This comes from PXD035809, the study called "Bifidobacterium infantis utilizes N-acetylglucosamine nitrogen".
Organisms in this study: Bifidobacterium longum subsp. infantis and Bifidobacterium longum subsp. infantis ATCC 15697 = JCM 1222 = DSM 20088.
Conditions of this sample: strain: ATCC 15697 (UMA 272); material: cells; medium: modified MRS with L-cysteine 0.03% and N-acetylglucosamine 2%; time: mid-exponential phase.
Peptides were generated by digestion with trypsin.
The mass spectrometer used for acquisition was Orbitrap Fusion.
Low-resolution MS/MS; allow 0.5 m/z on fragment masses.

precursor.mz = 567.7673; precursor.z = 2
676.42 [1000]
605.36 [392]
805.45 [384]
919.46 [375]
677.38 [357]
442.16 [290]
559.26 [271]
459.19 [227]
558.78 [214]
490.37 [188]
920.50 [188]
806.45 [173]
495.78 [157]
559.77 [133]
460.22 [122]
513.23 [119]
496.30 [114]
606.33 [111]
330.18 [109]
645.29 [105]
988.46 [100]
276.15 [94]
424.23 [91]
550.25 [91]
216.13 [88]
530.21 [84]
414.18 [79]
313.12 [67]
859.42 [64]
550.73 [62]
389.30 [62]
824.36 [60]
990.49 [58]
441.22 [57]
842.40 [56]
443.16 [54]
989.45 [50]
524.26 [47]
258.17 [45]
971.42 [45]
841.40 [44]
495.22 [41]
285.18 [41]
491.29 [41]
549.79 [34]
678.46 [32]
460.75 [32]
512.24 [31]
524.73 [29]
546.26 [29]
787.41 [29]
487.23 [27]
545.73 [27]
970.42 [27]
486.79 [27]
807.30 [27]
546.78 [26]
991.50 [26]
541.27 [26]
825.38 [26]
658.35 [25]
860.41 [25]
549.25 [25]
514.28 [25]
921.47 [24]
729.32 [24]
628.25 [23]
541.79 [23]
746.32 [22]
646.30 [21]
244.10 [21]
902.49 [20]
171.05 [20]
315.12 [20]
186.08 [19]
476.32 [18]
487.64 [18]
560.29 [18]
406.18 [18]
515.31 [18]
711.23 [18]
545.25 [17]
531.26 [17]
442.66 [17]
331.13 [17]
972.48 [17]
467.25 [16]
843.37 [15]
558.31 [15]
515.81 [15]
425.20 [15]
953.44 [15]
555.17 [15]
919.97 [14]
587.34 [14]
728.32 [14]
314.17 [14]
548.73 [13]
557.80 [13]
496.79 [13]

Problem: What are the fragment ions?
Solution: 216.13 = b3 | 258.17 = y2-H2O | 276.15 = y2 | 313.12 = b4-NH3 | 330.18 = b4 | 389.30 = y3 | 441.22 = b5-H2O | 442.16 = b5-NH3 | 459.19 = b5 | 490.37 = y4 | 491.29 = y4 M+1 | 495.78 = y9++ | 512.24 = b6-H2O | 513.23 = b6-NH3 | 514.28 = b6-NH3 M+1 | 524.26 = y10++ | 530.21 = b6 | 531.26 = b6 M+1 | 558.78 = precursor-H2O++ | 605.36 = y5 | 606.33 = y5 M+1 | 628.25 = b7-NH3 | 645.29 = b7 | 646.30 = b7 M+1 | 658.35 = y6-H2O | 676.42 = y6 | 677.38 = y6 M+1 | 729.32 = b8-NH3 | 746.32 = b8 | 787.41 = y7-H2O | 805.45 = y7 | 806.45 = y7 M+1 | 841.40 = b9-H2O | 842.40 = b9-NH3 | 843.37 = b9-NH3 M+1 | 859.42 = b9 | 860.41 = b9 M+1 | 902.49 = y8-NH3 | 919.46 = y8 | 970.42 = b10-H2O | 971.42 = b10-NH3 | 988.46 = b10 | 989.45 = b10 M+1 | 990.49 = y9 | 991.50 = y9 M+1

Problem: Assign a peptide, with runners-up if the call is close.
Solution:
1. SGANEADTIEK (almost certain)

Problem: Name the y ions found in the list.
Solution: y2, y3, y4, y5, y6, y7, y8, y9 and y10.

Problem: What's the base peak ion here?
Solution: The signal at m/z 676.42 is annotated y6: the last 6 residues (ADTIEK), charge 1+.

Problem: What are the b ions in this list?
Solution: b3, b4, b5, b6, b7, b8, b9 and b10.